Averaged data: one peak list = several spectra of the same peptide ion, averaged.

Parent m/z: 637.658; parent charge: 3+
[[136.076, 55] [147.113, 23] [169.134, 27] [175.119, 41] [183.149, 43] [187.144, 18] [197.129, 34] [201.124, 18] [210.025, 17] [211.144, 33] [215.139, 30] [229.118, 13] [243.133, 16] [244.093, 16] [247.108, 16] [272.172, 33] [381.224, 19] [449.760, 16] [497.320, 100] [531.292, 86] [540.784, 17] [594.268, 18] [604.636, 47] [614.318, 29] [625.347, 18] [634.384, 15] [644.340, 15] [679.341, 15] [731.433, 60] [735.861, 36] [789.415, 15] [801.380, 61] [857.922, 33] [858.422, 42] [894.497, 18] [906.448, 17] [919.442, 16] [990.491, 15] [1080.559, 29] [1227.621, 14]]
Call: VPLMNEFGEYPHPKPR, 99%
Elemental formula: C88H131N23O23S | Monoisotopic mass: 1909.9509 Da | Intensity explained: 68% | Residues whose order the peaks leave open: N5-E6, G8-E9, P13-K14
Identified fragments:
497.32,y4
801.38,y13(2+)
731.43,y6
136.08,imm(Y)
604.64,y15(3+)
183.15,internal-PL-28
858.42,y14(2+) isotope
175.12,y1
735.86,y12(2+)
197.13,b2
211.14,internal-PL
272.17,y2
857.92,y14(2+)
1080.56,y9
614.32,y10(2+)
169.13,a2
894.50,y7
540.78,y9(2+)
906.45,y15(2+)
244.09,internal-NE
634.38,y5
1227.62,y10

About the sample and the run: Sampled organism(s): Escherichia coli. The data were collected using HCD fragmentation.